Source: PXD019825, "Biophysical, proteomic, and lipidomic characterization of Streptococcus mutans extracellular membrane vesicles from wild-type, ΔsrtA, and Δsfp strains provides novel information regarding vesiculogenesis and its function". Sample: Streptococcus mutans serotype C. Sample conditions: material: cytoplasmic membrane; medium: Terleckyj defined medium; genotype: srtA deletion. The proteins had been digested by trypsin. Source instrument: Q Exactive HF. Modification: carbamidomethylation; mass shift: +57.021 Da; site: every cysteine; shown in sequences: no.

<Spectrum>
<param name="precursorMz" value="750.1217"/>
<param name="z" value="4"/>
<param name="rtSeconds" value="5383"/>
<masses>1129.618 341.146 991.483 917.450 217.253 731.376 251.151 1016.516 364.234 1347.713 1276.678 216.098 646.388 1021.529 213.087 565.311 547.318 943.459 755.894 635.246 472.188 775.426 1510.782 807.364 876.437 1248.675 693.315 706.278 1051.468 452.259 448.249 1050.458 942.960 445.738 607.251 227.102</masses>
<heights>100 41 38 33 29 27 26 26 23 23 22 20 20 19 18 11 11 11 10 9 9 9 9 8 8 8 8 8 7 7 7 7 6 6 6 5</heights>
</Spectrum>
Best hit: GIKVM[Oxidation]ADWVPDQMYAFPEKEVVTATR (confidence 0.90)
PTMs: oxidation on M5; Theoretical neutral mass: 2996.4776 Da; Explained intensity: 72%; Bonds covered: 13 of 25; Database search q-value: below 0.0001; Source protein: Glucosyltransferase-I (gtfB, P08987); Protein positions: 923-948
Fragment ions:
213.087 int(PD)
227.102 int(PE)
341.146 int(PDQ)
448.249 y4
452.259 y8(2+)
547.318 y5
565.311 y10(2+)
635.246 int(PDQMY)
646.388 y6
706.278 int(PDQMYA)
731.376 b7
755.894 y13(2+)
775.426 y7
876.437 y15-H2O(2+)
917.450 b8
942.960 y16(2+)
943.459 y16(2+) iso1
991.483 y17(2+)
1016.516 b9
1129.618 y10
1276.678 y11
1347.713 y12
1510.782 y13